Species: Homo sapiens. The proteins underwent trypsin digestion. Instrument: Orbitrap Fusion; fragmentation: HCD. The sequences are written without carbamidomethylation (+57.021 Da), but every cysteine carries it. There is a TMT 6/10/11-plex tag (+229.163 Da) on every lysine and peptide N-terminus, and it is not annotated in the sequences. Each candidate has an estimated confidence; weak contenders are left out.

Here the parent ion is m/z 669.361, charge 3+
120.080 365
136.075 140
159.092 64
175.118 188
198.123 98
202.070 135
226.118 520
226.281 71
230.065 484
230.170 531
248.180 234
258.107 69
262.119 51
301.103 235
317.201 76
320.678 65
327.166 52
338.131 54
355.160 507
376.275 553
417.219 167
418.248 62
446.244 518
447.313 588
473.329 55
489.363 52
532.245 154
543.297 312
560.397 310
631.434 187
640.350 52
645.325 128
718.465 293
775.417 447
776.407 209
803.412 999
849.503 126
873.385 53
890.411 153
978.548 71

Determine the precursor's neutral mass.
Neutral mass: 2005.061 Da; formula: (m/z − 1.00728) × 3.

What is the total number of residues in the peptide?
Number of residues: 14.

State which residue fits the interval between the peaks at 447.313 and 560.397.
Observed difference: 113.084. Matching residue: leucine or isoleucine (L/I). Residue mass: 113.084.

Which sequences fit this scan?
SEPPYPQEMSALAK, probability 0.99

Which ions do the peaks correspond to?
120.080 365 ?
136.075 140 immonium Y
159.092 64 ?
175.118 188 ?
198.123 98 int. PQ-CO
202.070 135 ?
226.118 520 int. PQ
226.281 71 ?
230.065 484 ?
230.170 531 whole tag
248.180 234 ?
258.107 69 int. QE
262.119 51 ?
301.103 235 ?
317.201 76 b1
320.678 65 ?
327.166 52 ?
338.131 54 ?
355.160 507 int. PQE
376.275 553 y1
417.219 167 ?
418.248 62 a2
446.244 518 b2
447.313 588 y2
473.329 55 ?
489.363 52 ?
532.245 154 ?
543.297 312 b3
560.397 310 y3
631.434 187 y4
640.350 52 b4
645.325 128 ?
718.465 293 y5
775.417 447 a5
776.407 209 ?
803.412 999 b5
849.503 126 y6
873.385 53 ?
890.411 153 ?
978.548 71 y7

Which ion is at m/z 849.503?
The peak at m/z 849.503 is y6: the last 6 residues (MSALAK), charge 1+.

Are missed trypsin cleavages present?
None.

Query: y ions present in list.
y1, y2, y3, y4, y5, y6 and y7.